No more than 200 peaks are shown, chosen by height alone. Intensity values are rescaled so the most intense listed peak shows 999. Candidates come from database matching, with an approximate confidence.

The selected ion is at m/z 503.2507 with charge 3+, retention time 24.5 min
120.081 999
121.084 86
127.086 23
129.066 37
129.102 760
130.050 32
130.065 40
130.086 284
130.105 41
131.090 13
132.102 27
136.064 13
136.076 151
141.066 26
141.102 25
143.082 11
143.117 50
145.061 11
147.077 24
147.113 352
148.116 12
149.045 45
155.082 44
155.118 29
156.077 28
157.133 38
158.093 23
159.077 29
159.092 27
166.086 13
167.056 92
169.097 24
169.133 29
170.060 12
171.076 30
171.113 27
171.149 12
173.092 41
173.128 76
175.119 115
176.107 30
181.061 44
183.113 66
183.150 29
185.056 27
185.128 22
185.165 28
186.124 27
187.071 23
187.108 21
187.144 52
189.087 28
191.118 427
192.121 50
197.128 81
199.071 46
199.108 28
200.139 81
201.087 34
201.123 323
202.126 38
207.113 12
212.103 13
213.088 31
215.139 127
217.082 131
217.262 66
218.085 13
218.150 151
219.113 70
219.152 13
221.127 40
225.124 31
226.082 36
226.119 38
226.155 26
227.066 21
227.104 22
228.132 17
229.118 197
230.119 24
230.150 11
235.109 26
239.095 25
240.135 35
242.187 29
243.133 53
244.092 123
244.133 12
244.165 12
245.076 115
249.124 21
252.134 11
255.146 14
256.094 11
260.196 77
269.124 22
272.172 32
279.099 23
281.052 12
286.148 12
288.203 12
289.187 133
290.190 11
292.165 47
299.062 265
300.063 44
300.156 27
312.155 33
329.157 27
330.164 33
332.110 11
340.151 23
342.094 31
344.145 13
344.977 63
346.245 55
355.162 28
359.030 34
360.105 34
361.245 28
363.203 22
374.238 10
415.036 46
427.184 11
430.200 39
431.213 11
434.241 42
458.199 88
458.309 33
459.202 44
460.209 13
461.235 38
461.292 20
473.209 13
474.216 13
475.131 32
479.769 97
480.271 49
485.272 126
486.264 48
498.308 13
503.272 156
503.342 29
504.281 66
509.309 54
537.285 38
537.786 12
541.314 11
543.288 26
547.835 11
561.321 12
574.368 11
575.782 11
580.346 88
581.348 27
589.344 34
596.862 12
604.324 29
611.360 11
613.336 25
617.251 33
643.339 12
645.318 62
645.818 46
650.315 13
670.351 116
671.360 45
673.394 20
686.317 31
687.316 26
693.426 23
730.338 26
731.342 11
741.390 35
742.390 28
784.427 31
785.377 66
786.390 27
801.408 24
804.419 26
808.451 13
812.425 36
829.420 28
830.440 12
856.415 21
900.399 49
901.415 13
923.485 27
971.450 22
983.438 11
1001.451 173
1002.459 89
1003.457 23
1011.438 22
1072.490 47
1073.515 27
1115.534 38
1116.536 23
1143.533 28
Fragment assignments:
mz,ion
147.113,y1 +K
218.150,y2 +A
289.187,y3 +A
461.235,y5 +GD
673.394,y7 +LV
479.769,y9++ +ER
537.285,y10++ +D
645.318,y12++ +TD
219.113,b2 +AF
129.102,y1-H2O
130.086,y1-NH3
200.139,y2-H2O
201.123,y2-NH3
191.118,a2
292.165,a3
244.092,internal-GDA
332.110,internal-TDD
342.094,internal-DDE-H2O
360.105,internal-DDE
120.081,F immonium
121.084,F immonium isotope
131.090,y1-NH3 isotope
148.116,y1 isotope
192.121,a2 isotope
202.126,y2-NH3 isotope
219.152,y2 isotope
290.190,y3 isotope
480.271,y9++ isotope
537.786,y10++ isotope
645.818,y12++ isotope
Likeliest peptide: AFTDDERLVGDAAK
Reliability: secure
Mods: none; Chemical formula: C64H102N18O24; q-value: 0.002; Source protein: Endoplasmic reticulum chaperone BIP (AA0117_g6657, A0A177D9G3); Position in protein: 90-103; Neutral mass: 1506.730 Da

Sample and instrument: Experimental condition: organism: Alternaria alternata; material: resting conidia. The digestion used trypsin. Acquired on Q Exactive.